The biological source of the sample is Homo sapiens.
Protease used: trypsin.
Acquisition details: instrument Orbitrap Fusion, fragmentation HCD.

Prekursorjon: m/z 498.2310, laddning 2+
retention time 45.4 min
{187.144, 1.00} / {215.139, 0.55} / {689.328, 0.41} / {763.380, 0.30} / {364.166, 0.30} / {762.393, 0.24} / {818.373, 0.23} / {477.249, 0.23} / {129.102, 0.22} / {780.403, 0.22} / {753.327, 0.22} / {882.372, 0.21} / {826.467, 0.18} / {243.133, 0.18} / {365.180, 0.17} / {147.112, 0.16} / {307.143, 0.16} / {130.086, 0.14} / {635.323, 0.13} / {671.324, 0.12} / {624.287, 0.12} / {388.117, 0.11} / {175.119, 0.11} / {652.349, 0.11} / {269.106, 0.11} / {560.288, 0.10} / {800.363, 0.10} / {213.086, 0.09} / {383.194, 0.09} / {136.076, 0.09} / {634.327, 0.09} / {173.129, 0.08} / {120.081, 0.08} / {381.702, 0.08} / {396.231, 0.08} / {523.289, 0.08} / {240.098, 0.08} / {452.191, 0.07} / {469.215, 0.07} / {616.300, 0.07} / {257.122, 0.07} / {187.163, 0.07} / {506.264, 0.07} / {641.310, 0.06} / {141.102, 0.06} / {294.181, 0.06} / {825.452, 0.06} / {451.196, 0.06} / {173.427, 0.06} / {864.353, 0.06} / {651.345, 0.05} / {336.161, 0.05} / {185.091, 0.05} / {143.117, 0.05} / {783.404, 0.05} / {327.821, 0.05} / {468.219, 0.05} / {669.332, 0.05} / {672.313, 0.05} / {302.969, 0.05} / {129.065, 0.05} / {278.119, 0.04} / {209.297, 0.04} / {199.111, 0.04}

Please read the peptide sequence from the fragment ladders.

Precursor: m/z 498.2310; charge: 2+; neutral mass: 994.447 Da.

y series from the C-terminal end, starting value H2O + H+ (19.018):
y1 147.112: +128.094 = K
y2 307.143: +160.031 = C(+57.02)
y3 364.166: +57.023 = G
y4 477.249: +113.083 = L/I
y5 624.287: +147.038 = M(+15.99)
y6 753.327: +129.040 = E
y7 882.372: +129.045 = E
Gap between the last y ion and the whole peptide (MH+): 113.08 = L/I

b series, N-terminal residue first, counted from a proton (1.007):
b2 243.133: +242.126 = a gap that may be E + L/I, or K + N (this step gives no order)
b? 689.328: +446.195 = a gap, left open
How far from the last b ion to MH+ minus water? 288.12 = a gap that may be C(+57.02) + K (this step gives no order)

The sequence assigned to this spectrum is LEEM[+15.9949]LGC[+57.0215]K, and its computed mass is 994.446 Da. The ladders do not distinguish L from I.

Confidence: high, 99%
Ions assigned: y1-H2O 129.102, y1-NH3 130.086, y1 147.112, a2 215.139, b2 243.133, y2 307.143, y3 364.166, y4 477.249, y5-CH4SO 560.288, y5 624.287, b6 689.328, y6 753.327, y7-CH4SO 818.373, y7-H2O 864.353, y7 882.372